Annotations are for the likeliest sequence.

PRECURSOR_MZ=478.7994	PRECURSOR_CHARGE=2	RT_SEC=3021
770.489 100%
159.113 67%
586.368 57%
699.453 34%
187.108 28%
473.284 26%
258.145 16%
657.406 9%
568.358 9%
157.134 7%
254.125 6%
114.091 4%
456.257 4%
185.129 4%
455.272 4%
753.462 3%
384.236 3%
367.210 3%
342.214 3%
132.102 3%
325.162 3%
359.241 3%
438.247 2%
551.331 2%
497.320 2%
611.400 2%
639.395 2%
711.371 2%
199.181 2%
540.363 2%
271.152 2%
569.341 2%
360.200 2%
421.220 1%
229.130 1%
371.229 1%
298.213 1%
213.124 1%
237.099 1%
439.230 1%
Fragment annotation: 132.10 [y1], 359.24 [y3], 473.28 [y4], 586.37 [y5], 699.45 [y6], 770.49 [y7], 187.11 [b2], 258.15 [b3], 371.23 [b4], 114.09 [y1-H2O], 185.13 [y2-H2O], 342.21 [y3-NH3], 455.27 [y4-H2O], 456.26 [y4-NH3], 569.34 [y5-NH3], 753.46 [y7-NH3], 159.11 [a2], 271.15 [int(NR)], 298.21 [int(ALI)], 384.24 [int(INR)], 497.32 [int(LINR)]
Best candidate: SVALINRAL
Match confidence: 99%
Alternative assignments: nothing close
Molecular formula: C42H77N13O12; Monoisotopic mass: 955.5815 Da; Error: +2.9 ppm; Explained intensity: 86%; Bond coverage: 6 of 8; Protein match: Ras GTPase-activating-like protein IQGAP1 (IQGAP1, P46940); Location: 459-467; Stretches of unproven order: S1-V2, R7-A8

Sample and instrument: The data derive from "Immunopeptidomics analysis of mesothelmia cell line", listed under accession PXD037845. Organism of origin: Homo sapiens. There was no protease digestion in this experiment. Spectra from Orbitrap Fusion.